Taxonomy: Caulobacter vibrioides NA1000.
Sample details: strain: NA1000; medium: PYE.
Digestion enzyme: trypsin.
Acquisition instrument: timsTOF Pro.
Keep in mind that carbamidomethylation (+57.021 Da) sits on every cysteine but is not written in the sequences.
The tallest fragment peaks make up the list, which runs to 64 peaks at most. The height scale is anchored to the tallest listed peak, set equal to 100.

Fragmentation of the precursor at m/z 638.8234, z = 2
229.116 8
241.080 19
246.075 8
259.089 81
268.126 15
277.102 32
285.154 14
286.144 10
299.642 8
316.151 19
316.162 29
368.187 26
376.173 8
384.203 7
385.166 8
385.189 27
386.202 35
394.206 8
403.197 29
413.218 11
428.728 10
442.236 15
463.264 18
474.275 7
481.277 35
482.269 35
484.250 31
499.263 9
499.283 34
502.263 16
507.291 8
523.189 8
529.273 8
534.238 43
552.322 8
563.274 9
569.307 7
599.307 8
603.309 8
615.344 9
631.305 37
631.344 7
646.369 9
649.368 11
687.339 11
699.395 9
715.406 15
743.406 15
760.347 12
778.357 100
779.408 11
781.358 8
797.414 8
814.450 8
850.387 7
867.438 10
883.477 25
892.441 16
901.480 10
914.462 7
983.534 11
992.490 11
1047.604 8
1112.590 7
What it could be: {"NGITLPFASVEE": "99%"}
Modifications: none; Monoisotopic mass: 1275.6347 Da; Error: -1.9 ppm; Intensity explained: 61%; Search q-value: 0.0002; Taxon: Caulobacter vibrioides; Precursor neutral mass: 1275.632 Da; Termini: one end was not made by the enzyme
Peak annotations:
y2	277.102
y3	376.173
y5	534.238
y7	778.357
y9	992.490
b3	285.154
b4	386.202
b5	499.283
b7	743.406
b8	814.450
b9	901.480
y2-H2O	259.089
y7-H2O	760.347
b3-NH3	268.126
b4-H2O	368.187
b5-H2O	481.277
b8-NH3	797.414
b9-H2O	883.477
a7	715.406
int(VE)	229.116
int(SVE)	316.151
int(PFA)	316.162
int(PFAS)	403.197
int(PFASV)	502.263
int(PFASVE)	631.305